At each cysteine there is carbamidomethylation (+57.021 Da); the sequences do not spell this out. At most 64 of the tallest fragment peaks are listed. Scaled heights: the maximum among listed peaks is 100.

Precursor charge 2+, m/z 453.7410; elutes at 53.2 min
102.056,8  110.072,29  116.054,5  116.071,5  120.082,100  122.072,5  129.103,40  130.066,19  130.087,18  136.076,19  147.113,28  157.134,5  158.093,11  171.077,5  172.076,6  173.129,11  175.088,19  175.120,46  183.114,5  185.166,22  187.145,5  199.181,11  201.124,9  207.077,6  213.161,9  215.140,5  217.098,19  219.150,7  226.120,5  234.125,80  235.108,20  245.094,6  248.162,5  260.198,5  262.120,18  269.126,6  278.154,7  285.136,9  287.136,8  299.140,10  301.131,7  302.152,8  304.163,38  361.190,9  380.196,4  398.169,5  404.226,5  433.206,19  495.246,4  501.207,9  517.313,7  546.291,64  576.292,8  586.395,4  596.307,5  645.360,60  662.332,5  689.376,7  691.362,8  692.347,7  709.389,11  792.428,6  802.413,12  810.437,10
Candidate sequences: {"NFVLEER": "99%"}
PTMs: none; Mass error: +7.5 ppm; Bonds covered: 6 of 6; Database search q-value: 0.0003; Protein match: CAAX prenyl protease (STE24, A0A1D8PL01); Location: 148-154
Marked peaks: y1 at 175.12 | y2 at 304.16 | y3 at 433.21 | y4 at 546.29 | y5 at 645.36 | y6 at 792.43 | b2 at 262.12 | b3 at 361.19 | y1-NH3 at 158.09 | y2-NH3 at 287.14 | b2-NH3 at 245.09 | a2 at 234.13 | internal VL-CO at 185.17 | internal VL at 213.16 | immonium E at 102.06 | immonium F at 120.08

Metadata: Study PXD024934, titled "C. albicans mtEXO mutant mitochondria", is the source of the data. Sample species: Candida albicans. Sample conditions: material: isolated mitochondria; extract: FASP trypsin digest. The proteins had been digested by trypsin. Instrument: LTQ Orbitrap Elite, HCD.